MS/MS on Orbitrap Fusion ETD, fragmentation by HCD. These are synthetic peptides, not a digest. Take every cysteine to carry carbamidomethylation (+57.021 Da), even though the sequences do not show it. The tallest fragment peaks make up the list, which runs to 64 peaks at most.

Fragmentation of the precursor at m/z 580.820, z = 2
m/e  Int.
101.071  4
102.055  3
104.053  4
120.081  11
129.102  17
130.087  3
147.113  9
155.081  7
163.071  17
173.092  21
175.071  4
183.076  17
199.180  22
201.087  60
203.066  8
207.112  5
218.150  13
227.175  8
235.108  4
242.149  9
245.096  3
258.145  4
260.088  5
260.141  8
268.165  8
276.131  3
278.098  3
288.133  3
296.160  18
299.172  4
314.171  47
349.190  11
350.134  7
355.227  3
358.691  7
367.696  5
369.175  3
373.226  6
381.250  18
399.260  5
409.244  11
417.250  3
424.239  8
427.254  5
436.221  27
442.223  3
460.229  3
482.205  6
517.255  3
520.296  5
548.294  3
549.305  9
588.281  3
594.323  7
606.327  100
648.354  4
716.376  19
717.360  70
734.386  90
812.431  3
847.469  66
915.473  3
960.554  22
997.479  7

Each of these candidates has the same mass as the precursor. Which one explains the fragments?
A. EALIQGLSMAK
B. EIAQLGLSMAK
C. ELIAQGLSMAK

Result: A, EALIQGLSMAK.

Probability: 99%
Fragment annotation:
101.071,Q immonium
102.055,a1
104.053,M immonium
129.102,y1-18
130.087,y1-17
147.113,y1
173.092,a2
183.076,b2-18
199.180,int. LI-28
201.087,b2
218.150,y2
227.175,int. LI
242.149,int. IQ
258.145,int. GLS
296.160,b3-18
299.172,int. IQG
314.171,b3
349.190,y3
358.691,y7-18^2+
367.696,y7^2+
399.260,a4
409.244,b4-18
424.239,y8^2+
427.254,b4
436.221,y4
549.305,y5
594.323,b6-18
606.327,y6
716.376,y7-18
717.360,y7-17
734.386,y7
847.469,y8
960.554,y9